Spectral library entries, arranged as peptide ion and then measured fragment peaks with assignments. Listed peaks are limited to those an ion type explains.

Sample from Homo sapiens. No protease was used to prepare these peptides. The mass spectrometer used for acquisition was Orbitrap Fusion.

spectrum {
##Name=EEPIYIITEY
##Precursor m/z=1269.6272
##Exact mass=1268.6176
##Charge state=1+
m/z	intensity	label
231.099	1669	a2
259.093	6618	b2
356.145	6284	b3
441.234	2790	a4
469.231	4721	b4
614.283	3219	b5-H2O
632.293	10000	b5
745.378	4486	b6
}
Match confidence: near certain

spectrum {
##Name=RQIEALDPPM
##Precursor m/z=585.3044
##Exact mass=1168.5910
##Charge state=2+
m/z	intensity	label
102.055	117	imm(E)
195.113	151	internal PP
247.112	3462	y2
268.141	171	b2-NH3
344.164	3652	y3
510.269	370	b4-NH3
527.294	634	b4
581.304	157	b5-NH3
598.332	1163	b5
683.422	1077	a6
711.414	1115	b6
808.433	614	b7-H2O
809.413	1094	b7-NH3
826.440	10000	b7
923.499	695	b8
}
Match confidence: near certain